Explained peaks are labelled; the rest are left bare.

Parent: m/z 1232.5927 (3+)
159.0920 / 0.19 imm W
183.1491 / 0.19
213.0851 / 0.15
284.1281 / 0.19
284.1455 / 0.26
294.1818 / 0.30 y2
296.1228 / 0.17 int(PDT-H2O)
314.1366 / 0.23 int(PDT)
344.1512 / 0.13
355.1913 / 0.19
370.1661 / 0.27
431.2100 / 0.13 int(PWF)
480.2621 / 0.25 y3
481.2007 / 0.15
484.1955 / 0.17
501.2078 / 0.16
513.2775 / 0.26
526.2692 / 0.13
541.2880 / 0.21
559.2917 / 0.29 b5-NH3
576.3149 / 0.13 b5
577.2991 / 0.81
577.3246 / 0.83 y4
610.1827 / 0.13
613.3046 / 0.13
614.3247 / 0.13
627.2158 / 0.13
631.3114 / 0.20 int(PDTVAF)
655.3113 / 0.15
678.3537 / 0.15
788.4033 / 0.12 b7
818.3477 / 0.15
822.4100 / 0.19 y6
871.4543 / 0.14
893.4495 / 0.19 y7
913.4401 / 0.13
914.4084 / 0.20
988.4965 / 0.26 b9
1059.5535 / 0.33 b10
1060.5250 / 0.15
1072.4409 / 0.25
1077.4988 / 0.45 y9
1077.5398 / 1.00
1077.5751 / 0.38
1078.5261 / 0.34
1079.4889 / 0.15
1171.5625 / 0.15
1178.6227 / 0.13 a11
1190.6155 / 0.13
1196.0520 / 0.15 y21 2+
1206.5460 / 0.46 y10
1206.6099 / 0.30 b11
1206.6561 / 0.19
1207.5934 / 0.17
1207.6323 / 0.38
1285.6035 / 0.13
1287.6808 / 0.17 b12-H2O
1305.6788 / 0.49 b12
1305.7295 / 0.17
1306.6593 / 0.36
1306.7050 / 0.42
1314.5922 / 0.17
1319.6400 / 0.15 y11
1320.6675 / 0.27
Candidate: KIGYNPDTVAFVPISGWNGDNMLEPSANMPWFK (0.90)
Modifications: none; Calculated mass: 3694.7589 Da; Share of listed intensity explained: 39%; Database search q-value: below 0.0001; Neutral mass: 3694.756 Da; Order taken from the database: K1-N5, P6-D7, T8-V9, P13-M22, P25-S26, N28-M29, F32-K33

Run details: organism=Homo sapiens. Recorded for this sample: material: induced pluripotent stem cells; strain: 32R1-P32. Protein digestion was performed with trypsin. These spectra were measured on TripleTOF 5600.